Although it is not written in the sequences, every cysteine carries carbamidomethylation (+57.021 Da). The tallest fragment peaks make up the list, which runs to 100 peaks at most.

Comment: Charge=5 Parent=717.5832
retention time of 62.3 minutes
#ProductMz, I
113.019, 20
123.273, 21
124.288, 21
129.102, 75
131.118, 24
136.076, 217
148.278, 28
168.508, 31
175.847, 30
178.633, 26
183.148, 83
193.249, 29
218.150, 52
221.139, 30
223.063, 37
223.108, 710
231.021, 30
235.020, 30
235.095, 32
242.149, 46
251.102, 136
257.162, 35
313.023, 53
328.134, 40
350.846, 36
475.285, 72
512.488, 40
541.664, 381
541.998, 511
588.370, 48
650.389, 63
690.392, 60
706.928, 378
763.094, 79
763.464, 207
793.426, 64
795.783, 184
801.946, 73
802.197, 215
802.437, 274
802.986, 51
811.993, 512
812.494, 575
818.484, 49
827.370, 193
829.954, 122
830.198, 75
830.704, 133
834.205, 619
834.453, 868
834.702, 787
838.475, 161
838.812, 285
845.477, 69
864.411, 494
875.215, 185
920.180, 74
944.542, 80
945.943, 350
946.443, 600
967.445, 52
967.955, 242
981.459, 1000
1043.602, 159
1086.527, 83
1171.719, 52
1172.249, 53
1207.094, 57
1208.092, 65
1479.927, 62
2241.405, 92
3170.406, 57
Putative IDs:
1) SYEFRGSPFQVTRGDYAPILQKVVEQLEKAK: 99%
Modified residues: none
Formula: C163H255N43O48
Error: -1.1 ppm
Source protein: Dipeptidyl peptidase 3 (DPP3, Q9NY33)
Location: 236-266
Organism: Homo sapiens
Peak annotations: 129.102 y1-H2O; 136.076 imm(Y); 218.150 y2; 223.108 a2; 242.149 LQ internal; 251.102 b2; 257.162 QK internal; 475.285 y4; 541.664 y14 3+; 541.998 y14 3+ M+1; 588.370 y5; 650.389 y11 2+; 706.928 y12 2+; 763.464 y13 2+; 795.783 y21 3+; 802.986 y14-H2O 2+; 811.993 y14 2+; 812.494 y14 2+ M+1; 827.370 b7; 838.475 y22 3+; 838.812 y22 3+ M+1; 845.477 y7; 864.411 b15 2+; 944.542 y8; 945.943 b16 2+; 946.443 b16 2+ M+1; 981.459 b17 2+; 1043.602 y9; 1086.527 b19 2+; 1171.719 y10; 1207.094 b21 2+

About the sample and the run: Species sampled: Homo sapiens. The digesting enzyme was trypsin. The spectra were recorded with HCD fragmentation.